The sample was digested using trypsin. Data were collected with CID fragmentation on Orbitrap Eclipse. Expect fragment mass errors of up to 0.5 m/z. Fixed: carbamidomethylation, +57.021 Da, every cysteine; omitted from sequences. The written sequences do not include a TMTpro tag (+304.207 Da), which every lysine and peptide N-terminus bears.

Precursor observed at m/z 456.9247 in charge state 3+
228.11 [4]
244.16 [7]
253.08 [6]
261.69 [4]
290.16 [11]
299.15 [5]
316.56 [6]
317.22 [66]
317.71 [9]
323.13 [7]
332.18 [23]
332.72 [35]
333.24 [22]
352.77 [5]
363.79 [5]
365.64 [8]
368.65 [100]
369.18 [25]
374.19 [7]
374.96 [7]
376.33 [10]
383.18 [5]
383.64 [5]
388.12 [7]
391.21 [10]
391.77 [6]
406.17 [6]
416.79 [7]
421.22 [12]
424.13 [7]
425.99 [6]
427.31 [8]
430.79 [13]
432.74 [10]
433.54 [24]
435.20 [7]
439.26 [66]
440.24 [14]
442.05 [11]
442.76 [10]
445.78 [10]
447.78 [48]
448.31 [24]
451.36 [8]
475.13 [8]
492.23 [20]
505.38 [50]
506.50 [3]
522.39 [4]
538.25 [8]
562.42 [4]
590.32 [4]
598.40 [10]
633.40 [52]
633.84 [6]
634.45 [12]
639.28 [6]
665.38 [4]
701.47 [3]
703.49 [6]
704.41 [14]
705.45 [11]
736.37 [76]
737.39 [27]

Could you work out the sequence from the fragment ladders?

The precursor is at m/z 456.9247, its charge is 3+, and its neutral mass is 1367.752 Da.

y ions in order from the C-terminus, measured from water plus a proton (19.018):
y 435.20: +416.18 = an open gap
y 492.23: +57.03 = G
y 639.28: +147.05 = F
y 736.37: +97.09 = P
Last y ion to whole peptide (MH+): 632.39 = an open gap

b series read N-terminus first; origin at a proton (1.007):
b1 406.17: +405.16 = T with the terminal +304.21
b2 505.38: +99.21 = V
b3 633.40: +128.02 = Q

Together the steps give TVQPFG[gap 416.18], with each open stretch written as its mass.

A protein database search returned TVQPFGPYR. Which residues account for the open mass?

PYR weighs 416.217, for the gap of 416.18.
Peptide mass: 1367.752 Da (calculated).

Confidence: 0.99
Peak annotations:
368.65  y6^2
406.17  b1
432.74  y7^2
435.20  y3
439.26  b5^2
492.23  y4
505.38  b2
506.50  b2 M+1
633.40  b3
639.28  y5
736.37  y6
737.39  y6 M+1